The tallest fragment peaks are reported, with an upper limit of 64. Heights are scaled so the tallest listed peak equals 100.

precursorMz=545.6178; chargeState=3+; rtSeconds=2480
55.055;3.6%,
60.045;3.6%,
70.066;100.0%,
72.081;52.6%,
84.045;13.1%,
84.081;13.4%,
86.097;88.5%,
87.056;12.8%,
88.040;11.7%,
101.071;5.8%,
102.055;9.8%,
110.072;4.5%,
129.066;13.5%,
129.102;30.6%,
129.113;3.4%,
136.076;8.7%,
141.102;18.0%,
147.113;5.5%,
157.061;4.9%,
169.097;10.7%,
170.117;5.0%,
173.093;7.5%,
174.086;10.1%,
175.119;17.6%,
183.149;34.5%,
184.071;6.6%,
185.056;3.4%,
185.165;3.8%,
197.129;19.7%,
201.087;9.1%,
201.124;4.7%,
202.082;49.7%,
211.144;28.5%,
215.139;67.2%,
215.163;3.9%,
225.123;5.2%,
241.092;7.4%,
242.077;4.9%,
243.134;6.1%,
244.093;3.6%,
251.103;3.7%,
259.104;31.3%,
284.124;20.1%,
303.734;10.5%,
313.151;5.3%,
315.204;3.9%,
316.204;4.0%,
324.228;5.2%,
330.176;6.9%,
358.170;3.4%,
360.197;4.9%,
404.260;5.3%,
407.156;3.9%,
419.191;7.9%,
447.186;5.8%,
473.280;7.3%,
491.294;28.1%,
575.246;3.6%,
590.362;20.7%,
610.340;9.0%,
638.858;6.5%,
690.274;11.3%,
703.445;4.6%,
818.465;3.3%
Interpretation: EIPADYQDIVSTKR
Confidence: firm
Theoretical neutral mass: 1633.8312 Da
Intensity explained: 66%
Backbone bonds with an ion: 7 of 13
Protein: Elongation factor G (fusA, A0A3F3HA15)
Species: Fructobacillus tropaeoli
Observed mass: 1633.832 Da
Residues the ladder does not order: E1-I2, P3-Q7, T12-K13
Fragment matches: 70.07 -> imm(P), 86.10 -> imm(L/I), 215.14 -> a2, 72.08 -> imm(V), 183.15 -> IP-CO internal, 211.14 -> IP internal, 491.29 -> y4, 590.36 -> y5, 284.12 -> PAD internal, 141.10 -> PA-CO internal, 175.12 -> y1, 84.08 -> imm(K-NH3), 84.05 -> imm(E-H2O), 88.04 -> imm(D), 690.27 -> PADYQD internal, 169.10 -> PA internal, 102.06 -> a1, 136.08 -> imm(Y), 473.28 -> y4-H2O, 243.13 -> b2, 447.19 -> PADY internal, 101.07 -> imm(Q), 404.26 -> y3, 225.12 -> b2-H2O, 703.45 -> y6, 407.16 -> DYQ internal, 244.09 -> QD internal, 60.05 -> imm(S), 575.25 -> PADYQ internal, 129.11 -> imm(R), 818.47 -> y7

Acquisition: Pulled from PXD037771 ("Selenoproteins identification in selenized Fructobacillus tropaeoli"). The sample was obtained from Fructobacillus tropaeoli. The sample: strain: CRL 2034; material: cell-free extract; medium: MRSf; time: 24 h growth; extract: size-exclusion chromatography selenium peak fraction, trypsin digest. Cleaved with trypsin. Spectra from Q Exactive HF, fragmentation method HCD.